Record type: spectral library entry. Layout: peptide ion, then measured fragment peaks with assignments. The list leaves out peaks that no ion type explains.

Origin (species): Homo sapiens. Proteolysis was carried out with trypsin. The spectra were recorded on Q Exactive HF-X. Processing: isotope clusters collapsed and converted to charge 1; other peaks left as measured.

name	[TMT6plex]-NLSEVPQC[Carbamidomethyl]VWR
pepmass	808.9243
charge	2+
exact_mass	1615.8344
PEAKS
1616.843, 100 = precursor
230.171, 77 = intact tag
344.214, 45 = b1
772.442, 45 = b5
175.119, 44 = y1
673.374, 44 = b4
845.411, 27 = y6
386.151, 21 = internal-PQC[Carbamidomethyl]
1160.555, 17 = y9
226.119, 17 = internal-PQ
457.298, 16 = b2
944.479, 15 = y7
159.092, 15 = imm(W)
485.219, 14 = internal-VPQC[Carbamidomethyl]
429.303, 13 = a2
316.219, 12 = a1
544.330, 12 = b3
1273.638, 11 = y10
828.385, 9 = y6-NH3
158.093, 9 = y1-NH3
645.379, 8 = a4
361.199, 7 = y2
744.447, 6 = a5
133.043, 6 = imm(C(cam))
1073.522, 6 = y8
112.087, 5 = imm(R-NH3)
997.554, 5 = b7
655.363, 4 = b4-H2O
620.299, 4 = y4
260.107, 3 = internal-C[Carbamidomethyl]V
Estimated probability: 0.99

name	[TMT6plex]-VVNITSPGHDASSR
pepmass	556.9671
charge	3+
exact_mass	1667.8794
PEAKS
542.352, 100 = b3
230.171, 82 = intact tag
420.221, 35 = y4
110.072, 32 = imm(H)
428.309, 28 = b2
672.308, 27 = y6
535.248, 27 = y5
826.382, 27 = y8
729.329, 27 = y7
329.240, 25 = b1
655.436, 21 = b4
175.119, 15 = y1
301.244, 11 = a1
627.441, 11 = a4
738.473, 10 = b5-H2O
914.417, 7 = y9 isotope
514.356, 7 = a3
913.415, 6 = y9
407.169, 5 = internal-PGHD
413.694, 5 = y8^2+
1014.461, 5 = y10
756.489, 4 = b5
Estimated probability: 0.99